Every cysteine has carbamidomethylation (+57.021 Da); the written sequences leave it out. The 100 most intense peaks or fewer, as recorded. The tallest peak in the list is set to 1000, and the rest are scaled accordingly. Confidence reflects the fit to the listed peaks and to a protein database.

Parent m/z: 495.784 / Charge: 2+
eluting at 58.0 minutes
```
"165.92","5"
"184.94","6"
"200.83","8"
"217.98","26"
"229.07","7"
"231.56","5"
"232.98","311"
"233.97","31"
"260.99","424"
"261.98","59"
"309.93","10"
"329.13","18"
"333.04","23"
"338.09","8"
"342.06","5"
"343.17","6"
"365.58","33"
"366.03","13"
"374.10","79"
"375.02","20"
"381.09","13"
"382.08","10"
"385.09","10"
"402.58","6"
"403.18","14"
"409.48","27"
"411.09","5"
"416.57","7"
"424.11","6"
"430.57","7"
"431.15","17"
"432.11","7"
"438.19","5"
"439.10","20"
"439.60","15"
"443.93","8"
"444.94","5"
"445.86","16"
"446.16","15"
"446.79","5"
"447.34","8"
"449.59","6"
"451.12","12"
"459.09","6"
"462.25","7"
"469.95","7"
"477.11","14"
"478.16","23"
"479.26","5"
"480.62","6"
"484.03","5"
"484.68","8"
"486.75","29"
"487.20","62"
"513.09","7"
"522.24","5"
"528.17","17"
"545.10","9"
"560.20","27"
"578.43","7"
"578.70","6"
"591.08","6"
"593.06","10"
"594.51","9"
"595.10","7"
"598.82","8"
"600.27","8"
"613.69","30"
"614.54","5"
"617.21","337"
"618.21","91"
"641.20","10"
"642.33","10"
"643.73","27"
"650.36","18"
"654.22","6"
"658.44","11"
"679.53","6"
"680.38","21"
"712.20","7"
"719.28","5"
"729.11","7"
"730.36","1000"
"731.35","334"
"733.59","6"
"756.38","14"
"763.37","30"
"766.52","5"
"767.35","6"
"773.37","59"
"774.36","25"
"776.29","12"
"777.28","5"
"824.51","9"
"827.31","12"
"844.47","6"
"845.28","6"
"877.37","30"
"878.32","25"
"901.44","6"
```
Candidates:
1. LFLGNLDAK (0.99)
PTMs: none
Elemental formula: C46H75N11O13
Monoisotopic mass: 989.5546 Da
Intensity explained: 75%
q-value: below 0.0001
Neutral mass: 989.553 Da
Peaks accounted for:
ion	m/z
y2	217.98
a2	232.98
b2	260.99
y3	333.04
y7²⁺	365.58
b3	374.10
b3 isotope	375.02
y8²⁺	439.10
prec-H2O²⁺	486.75
y5	560.20
y6	617.21
y6 isotope	618.21
y7	730.36
y7 isotope	731.35
b7	773.37
b7 isotope	774.36
y8	877.37

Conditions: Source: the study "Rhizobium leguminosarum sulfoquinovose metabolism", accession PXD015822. Species of origin: Rhizobium cf. leguminosarum. Conditions of this sample: material: whole cell lysate; treatment: sulfoquinovose. The protease here was trypsin. Mass spectrometer: LTQ Orbitrap Elite. Fragmentation method: CID. The fragment scans are low resolution (about ±0.5 m/z).